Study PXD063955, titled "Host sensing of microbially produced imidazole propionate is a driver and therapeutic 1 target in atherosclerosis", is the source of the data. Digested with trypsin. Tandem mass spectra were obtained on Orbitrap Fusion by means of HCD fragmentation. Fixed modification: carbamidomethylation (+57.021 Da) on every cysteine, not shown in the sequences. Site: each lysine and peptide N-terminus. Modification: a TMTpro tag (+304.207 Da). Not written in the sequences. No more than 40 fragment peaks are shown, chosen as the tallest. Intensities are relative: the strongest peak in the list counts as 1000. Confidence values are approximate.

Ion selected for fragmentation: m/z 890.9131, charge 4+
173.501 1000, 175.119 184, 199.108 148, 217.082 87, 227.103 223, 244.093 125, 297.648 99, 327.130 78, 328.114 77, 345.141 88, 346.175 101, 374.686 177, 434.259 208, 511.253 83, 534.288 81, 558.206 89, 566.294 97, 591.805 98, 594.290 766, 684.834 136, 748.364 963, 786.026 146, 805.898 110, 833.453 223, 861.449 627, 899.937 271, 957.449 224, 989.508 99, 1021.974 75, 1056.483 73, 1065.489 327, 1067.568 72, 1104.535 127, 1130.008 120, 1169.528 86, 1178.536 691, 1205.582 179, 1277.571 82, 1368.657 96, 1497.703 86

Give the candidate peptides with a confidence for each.
ECPGIQDTPESEDSTLEADDEKSEDR
Estimated probability: 99%

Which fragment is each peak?
175.119 y_1; 199.108 internal-TP; 217.082 internal-DT; 227.103 internal-PE; 244.093 internal-QD; 327.130 internal-QDT-H2O; 345.141 internal-QDT; 434.259 b_1; 511.253 internal-PGIQD; 534.288 y_6^2; 558.206 internal-PESED; 566.294 a_2; 591.805 y_7^2; 594.290 b_2; 684.834 y_9^2; 748.364 b_4; 786.026 y_18^3; 805.898 y_11^2; 833.453 a_5; 861.449 b_5; 899.937 y_13^2; 957.449 y_14^2; 989.508 b_6; 1021.974 y_15^2; 1056.483 y_16-H2O^2; 1065.489 y_16^2; 1067.568 y_6; 1104.535 b_7; 1130.008 y_17^2; 1169.528 y_18-H2O^2; 1178.536 y_18^2; 1205.582 b_8; 1277.571 y_20-H2O^2; 1368.657 y_9; 1497.703 y_10

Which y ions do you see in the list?
y1, y6, y7, y9, y10, y11, y13, y14, y15, y16, y17 and y18.